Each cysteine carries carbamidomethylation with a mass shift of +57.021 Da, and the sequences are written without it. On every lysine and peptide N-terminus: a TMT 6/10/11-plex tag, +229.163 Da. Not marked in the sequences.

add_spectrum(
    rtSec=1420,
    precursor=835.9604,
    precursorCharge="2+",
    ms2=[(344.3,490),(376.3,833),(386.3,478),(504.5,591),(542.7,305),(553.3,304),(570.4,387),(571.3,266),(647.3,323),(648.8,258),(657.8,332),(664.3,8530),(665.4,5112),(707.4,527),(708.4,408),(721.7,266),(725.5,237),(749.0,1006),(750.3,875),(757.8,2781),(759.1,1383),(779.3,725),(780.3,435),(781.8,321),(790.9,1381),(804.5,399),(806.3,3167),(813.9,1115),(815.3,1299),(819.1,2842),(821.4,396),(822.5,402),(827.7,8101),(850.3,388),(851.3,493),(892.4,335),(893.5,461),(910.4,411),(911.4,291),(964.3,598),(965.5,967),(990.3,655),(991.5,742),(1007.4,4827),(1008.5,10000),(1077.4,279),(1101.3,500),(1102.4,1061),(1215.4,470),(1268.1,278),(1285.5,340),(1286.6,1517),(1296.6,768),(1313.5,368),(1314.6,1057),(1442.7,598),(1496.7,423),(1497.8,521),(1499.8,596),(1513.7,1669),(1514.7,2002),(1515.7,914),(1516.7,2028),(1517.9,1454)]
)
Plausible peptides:
1) RALHNADCQK, 0.99
Mods: only the fixed ones | Elemental formula: C64[13C]8H121N21[15N]2O20S | Calculated monoisotopic mass: 1669.9088 Da | Mass error: -1.5 ppm | Explained intensity: 24% | Backbone bonds with an ion: 7 of 9 | Neutral mass: 1669.906 Da | Residues the ladder does not order: A2-L3, C8-Q9
Fragment matches:
ion	m/z
y1	376.3
b1	386.3
b3-NH3	553.3
b3	570.4
y3-NH3	647.3
y3	664.3
b4	707.4
y4	779.3
y4 iso1	780.3
b5-NH3	804.5
b5	821.4
y5	850.3
b6	892.4
y6	964.3
b7	1007.4
y9	1285.5

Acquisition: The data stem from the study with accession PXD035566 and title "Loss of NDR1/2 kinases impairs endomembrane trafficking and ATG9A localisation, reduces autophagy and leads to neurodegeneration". Biological source: Mus musculus. Hippocampus lysis, trypsin digestion, TMT 10-plex labelling, pooling, C18 cleanup, sequential TiO2/Fe-NTA phosphoenrichment (flow-through for total proteome), high-pH reversed-phase fractionation; DDA on Orbitrap Eclipse with HCD MS2 or SPS MS3. Sample details: strain: C57BL/6J background; material: hippocampus; time: postnatal day 20; extract: total proteome (phospho-enrichment flow-through), high-pH reversed-phase fraction; tmt mix: 5 control and 5 Ndr1/2 double knockout hippocampi; fraction: high-pH fraction 4. Protease for the digest: trypsin. Fragment spectra were generated by CID and measured on Orbitrap Eclipse. Expect fragment mass errors of up to 0.5 m/z.